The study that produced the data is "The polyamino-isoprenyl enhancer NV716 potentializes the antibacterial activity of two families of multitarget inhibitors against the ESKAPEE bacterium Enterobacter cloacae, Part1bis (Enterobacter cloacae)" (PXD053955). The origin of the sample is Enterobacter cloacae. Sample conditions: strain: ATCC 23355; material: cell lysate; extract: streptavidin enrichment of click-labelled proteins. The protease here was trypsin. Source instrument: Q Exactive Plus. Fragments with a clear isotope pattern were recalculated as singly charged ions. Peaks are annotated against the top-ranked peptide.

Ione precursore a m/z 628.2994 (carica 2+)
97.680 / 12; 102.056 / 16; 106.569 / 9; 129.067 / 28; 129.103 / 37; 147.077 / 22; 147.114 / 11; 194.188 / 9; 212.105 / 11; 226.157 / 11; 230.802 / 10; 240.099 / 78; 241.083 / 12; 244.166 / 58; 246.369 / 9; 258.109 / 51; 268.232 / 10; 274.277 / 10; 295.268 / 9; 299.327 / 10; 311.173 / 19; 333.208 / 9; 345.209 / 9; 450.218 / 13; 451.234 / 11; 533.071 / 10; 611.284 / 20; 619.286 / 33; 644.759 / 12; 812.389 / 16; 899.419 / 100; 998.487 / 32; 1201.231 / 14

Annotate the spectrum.
147.114  y1 +K
244.166  y2 +P
345.209  y3 +T
812.389  y7
899.419  y8 +S
450.218  y8(2+)
998.487  y9 +V
258.109  b2 +EQ
129.103  y1-H2O
226.157  y2-H2O
240.099  b2-H2O
241.083  b2-NH3
102.056  a1
619.286  p-H2O(2+)

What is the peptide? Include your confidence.
* EQVSDNHTTPK (prob. 99%)

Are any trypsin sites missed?
Missed sites: 0.

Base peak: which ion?
Identity of m/z 899.419: y8 - the last 8 residues (SDNHTTPK), charge 1+.

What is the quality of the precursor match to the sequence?
Calc. m/z 628.2993, error +0.2 ppm.